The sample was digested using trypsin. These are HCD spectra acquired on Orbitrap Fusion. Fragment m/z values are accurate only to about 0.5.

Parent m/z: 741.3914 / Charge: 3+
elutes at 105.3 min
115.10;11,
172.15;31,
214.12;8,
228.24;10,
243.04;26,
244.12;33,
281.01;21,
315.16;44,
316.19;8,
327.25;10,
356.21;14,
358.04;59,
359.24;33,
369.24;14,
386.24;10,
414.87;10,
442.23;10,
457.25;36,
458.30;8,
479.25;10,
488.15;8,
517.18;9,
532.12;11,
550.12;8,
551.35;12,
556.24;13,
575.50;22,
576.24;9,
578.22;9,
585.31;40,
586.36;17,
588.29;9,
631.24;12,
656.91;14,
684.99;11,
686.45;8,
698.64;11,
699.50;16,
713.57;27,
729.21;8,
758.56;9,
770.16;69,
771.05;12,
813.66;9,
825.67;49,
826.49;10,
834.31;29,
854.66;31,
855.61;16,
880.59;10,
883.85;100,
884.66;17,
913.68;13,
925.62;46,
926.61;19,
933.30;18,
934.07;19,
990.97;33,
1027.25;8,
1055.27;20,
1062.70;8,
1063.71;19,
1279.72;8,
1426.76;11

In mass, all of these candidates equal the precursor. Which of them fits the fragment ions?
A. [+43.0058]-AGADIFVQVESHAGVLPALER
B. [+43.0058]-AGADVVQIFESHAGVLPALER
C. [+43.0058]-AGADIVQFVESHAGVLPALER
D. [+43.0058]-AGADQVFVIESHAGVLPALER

Option B: [+43.0058]-AGADVVQIFESHAGVLPALER.

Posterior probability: 0.90
Ions assigned:
- y4, 488.15
- y5 +P, 585.31
- y6 +L, 698.64
- y8 +GV, 854.66
- y9 +A, 925.62
- y10 +H, 1062.70
- y10(2+), 532.12
- y11(2+) +S, 575.50
- y14(2+) +IFE, 770.16
- y15(2+) +Q, 834.31
- y16(2+) +V, 883.85
- y17(2+) +V, 933.30
- y18(2+) +D, 990.97
- b1 +[+43.0058]-A, 115.10
- b2 +G, 172.15
- b3 +A, 243.04
- b4 +D, 358.04
- b5 +V, 457.25
- b6 +V, 556.24
- b13(2+), 684.99
- b12-18, 1279.72
- b14(2+) or y13(2+), 713.57
- b5 13C, 458.30
- y5 13C, 586.36
- y8 13C, 855.61
- y9 13C, 926.61